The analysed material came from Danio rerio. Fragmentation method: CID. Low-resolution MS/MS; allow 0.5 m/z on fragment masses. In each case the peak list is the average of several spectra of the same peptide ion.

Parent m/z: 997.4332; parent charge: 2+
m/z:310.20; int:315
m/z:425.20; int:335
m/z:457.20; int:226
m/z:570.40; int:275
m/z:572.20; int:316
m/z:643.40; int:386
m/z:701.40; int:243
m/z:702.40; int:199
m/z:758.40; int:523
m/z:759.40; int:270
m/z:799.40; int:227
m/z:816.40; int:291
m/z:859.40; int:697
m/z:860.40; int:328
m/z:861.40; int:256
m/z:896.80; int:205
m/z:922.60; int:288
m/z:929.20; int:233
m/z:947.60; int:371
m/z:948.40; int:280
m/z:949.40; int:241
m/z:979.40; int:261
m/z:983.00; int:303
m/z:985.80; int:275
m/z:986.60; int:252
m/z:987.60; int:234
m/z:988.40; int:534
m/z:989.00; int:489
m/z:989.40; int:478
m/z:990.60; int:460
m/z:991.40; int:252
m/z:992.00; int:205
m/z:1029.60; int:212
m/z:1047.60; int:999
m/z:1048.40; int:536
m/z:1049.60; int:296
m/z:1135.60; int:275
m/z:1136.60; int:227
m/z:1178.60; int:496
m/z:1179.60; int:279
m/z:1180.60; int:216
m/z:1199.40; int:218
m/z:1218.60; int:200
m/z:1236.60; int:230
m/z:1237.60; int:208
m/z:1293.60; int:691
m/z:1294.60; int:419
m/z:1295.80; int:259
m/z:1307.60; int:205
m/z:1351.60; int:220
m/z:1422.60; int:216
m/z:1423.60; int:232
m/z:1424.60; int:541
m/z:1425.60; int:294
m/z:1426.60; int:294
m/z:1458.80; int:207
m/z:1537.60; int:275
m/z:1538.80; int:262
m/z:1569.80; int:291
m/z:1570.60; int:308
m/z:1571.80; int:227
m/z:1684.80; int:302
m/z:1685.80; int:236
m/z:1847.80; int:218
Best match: LDDILMDMGMTDAFDYK
ID confidence: confident, 99%
PTMs: none
Elemental formula: C86H132N18O30S3
Matched intensity: 65%
Stretches of unproven order: L1-I4, G9-M10
What each peak is: 310.20 [y2], 425.20 [y3], 457.20 [b4], 570.40 [b5], 572.20 [y4], 643.40 [y5], 701.40 [b6], 758.40 [y6], 759.40 [y6 isotope], 799.40 [b7-NH3], 816.40 [b7], 859.40 [y7], 860.40 [y7 isotope], 947.60 [b8], 948.40 [b8 isotope], 988.40 [parent-H2O(2+)], 1029.60 [y9-H2O], 1047.60 [y9], 1048.40 [y9 isotope], 1135.60 [b10], 1136.60 [b10 isotope], 1178.60 [y10], 1179.60 [y10 isotope], 1218.60 [b11-H2O], 1236.60 [b11], 1237.60 [b11 isotope], 1293.60 [y11], 1294.60 [y11 isotope], 1351.60 [b12], 1422.60 [b13], 1423.60 [b13 isotope], 1424.60 [y12], 1425.60 [y12 isotope], 1537.60 [y13], 1569.80 [b14], 1684.80 [b15], 1685.80 [b15 isotope], 1847.80 [b16]